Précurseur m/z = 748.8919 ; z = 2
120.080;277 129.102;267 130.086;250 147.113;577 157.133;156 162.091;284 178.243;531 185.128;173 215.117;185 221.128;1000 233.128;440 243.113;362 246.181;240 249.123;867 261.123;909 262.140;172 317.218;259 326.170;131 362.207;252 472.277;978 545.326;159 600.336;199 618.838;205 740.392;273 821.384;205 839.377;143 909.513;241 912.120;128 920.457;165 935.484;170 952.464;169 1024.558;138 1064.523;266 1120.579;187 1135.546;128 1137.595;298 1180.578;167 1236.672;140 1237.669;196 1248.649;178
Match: [Acetyl]-FAVNNHNILDAVK
How sure: 80%
Other candidates: none of these (20%)
Precursor neutral mass: 1495.769 Da
Assigned peaks:
m/z 120.080: imm. F
m/z 129.102: y1-H2O
m/z 130.086: y1-NH3
m/z 147.113: y1
m/z 162.091: a1
m/z 233.128: a2
m/z 243.113: b2-H2O
m/z 246.181: y2
m/z 261.123: b2
m/z 317.218: y3
m/z 545.326: y5
m/z 618.838: y11(2+)
m/z 839.377: b7
m/z 909.513: y8
m/z 952.464: b8
m/z 1120.579: y10-NH3
m/z 1137.595: y10
m/z 1180.578: b10
m/z 1236.672: y11
m/z 1237.669: y11 isotope

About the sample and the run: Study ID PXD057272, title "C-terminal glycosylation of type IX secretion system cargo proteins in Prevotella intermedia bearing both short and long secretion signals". The origin of the sample is Prevotella intermedia ATCC 25611 = DSM 20706. Conditions of this sample: strain: ATCC 25611; medium: brain-heart infusion and tryptic soy broth with hemin, vitamin K and cysteine; time: 24 h growth. Proteins were proteolysed with trypsin. Spectra from Orbitrap Fusion Lumos.